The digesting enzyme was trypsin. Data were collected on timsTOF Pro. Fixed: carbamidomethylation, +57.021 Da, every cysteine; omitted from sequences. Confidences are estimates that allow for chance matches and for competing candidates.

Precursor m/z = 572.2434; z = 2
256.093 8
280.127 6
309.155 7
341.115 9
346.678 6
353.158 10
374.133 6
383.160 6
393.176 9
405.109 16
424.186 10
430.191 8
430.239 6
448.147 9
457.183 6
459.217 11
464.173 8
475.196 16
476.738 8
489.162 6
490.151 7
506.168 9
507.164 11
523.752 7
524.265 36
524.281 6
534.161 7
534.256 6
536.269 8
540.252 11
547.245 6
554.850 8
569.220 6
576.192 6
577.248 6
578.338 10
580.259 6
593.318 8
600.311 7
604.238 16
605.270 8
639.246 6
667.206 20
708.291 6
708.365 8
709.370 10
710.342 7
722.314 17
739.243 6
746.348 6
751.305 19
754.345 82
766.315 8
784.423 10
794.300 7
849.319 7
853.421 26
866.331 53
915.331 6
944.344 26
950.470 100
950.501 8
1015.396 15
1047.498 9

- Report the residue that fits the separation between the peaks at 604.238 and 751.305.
  Observed difference: 147.067. Matching residue: phenylalanine (F). Residue mass: 147.068.

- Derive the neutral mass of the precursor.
  1142.472 Da = 2 × (m/z − 1.00728).

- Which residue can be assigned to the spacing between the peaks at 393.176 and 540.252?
  It works out to 147.076, which fits phenylalanine (F) (residue mass 147.068).

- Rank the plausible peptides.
  1. KACDEFDMK 0.99

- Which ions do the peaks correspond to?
  y3 393.18
int. CDE 405.11
b4-H2O 457.18
b4 475.20
y4 540.25
b5 604.24
b6 751.31
b7 866.33
y7 944.34